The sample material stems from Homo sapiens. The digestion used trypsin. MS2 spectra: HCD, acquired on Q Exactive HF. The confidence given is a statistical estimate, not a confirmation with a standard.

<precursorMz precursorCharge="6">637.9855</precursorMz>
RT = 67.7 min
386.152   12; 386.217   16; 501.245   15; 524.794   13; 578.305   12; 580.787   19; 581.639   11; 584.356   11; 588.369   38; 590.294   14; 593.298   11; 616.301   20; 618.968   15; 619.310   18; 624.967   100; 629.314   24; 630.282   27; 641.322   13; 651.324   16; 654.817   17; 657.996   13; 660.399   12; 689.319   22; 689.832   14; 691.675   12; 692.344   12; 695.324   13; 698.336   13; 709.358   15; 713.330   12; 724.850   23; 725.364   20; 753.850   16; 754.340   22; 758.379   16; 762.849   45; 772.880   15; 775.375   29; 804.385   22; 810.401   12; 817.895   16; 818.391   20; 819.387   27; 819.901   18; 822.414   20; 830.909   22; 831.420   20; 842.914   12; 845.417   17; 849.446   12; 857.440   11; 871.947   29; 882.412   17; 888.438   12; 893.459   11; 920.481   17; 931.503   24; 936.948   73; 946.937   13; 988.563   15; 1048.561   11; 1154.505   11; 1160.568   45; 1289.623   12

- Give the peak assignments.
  [(624.97, "y16 3+"), (936.95, "y16 2+"), (762.85, "b13 2+"), (1160.57, "y10"), (819.39, "b14 2+"), (630.28, "y5"), (754.34, "b13-NH3 2+"), (830.91, "y14 2+"), (689.32, "b12-H2O 2+"), (580.79, "y10 2+"), (654.82, "b11 2+"), (845.42, "y7"), (758.38, "y6"), (753.85, "b13-H2O 2+"), (386.22, "y3"), (709.36, "y12 2+"), (501.25, "y4"), (590.29, "b10 2+"), (658.00, "y17 3+"), (698.34, "b12 2+"), (888.44, "y15 2+"), (1289.62, "y11"), (713.33, "internal-PDGWKE"), (810.40, "b14-H2O 2+"), (691.68, "y18 3+")]

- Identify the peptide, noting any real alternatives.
  NQKPKPENQDESELLTVPDGWKEPAFSKEDNPR
Confidence in the match: 99%